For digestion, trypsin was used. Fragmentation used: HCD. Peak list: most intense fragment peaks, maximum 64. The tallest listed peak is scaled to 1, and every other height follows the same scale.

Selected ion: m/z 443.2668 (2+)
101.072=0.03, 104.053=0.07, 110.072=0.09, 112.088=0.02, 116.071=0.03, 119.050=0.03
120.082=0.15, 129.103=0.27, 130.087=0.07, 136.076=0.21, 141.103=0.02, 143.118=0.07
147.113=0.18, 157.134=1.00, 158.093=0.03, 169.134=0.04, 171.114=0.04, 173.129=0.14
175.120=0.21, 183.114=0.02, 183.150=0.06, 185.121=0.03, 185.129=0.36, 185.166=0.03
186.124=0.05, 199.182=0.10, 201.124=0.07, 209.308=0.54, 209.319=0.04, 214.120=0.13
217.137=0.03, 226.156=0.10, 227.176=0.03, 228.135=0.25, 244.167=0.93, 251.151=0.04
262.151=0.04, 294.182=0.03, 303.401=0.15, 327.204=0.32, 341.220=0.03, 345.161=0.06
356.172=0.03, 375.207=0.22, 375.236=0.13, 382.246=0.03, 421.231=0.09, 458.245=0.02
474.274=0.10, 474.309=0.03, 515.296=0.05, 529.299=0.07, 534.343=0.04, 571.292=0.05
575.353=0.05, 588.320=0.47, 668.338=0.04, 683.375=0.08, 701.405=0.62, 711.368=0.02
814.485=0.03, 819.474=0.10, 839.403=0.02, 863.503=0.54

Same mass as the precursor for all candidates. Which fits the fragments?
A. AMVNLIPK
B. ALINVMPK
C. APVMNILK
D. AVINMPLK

ALINVMPK, candidate B.

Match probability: 99%
Peaks accounted for:
m/z 104.05: M immonium
m/z 129.10: y1-H2O+
m/z 130.09: y1-NH3+
m/z 147.11: y1+
m/z 157.13: a2+
m/z 185.13: b2+
m/z 186.12: int(NV-CO)
m/z 199.18: int(LI-CO)
m/z 214.12: int(NV)
m/z 226.16: y2-H2O+
m/z 227.18: int(LI)
m/z 228.14: int(IN)
m/z 244.17: y2+
m/z 327.20: int(INV)
m/z 341.22: int(LIN)
m/z 345.16: int(NVM)
m/z 375.21: y3+
m/z 458.25: int(INVM)
m/z 474.27: y4+
m/z 571.29: y5-NH3+
m/z 588.32: y5+
m/z 701.41: y6+
m/z 814.49: y7+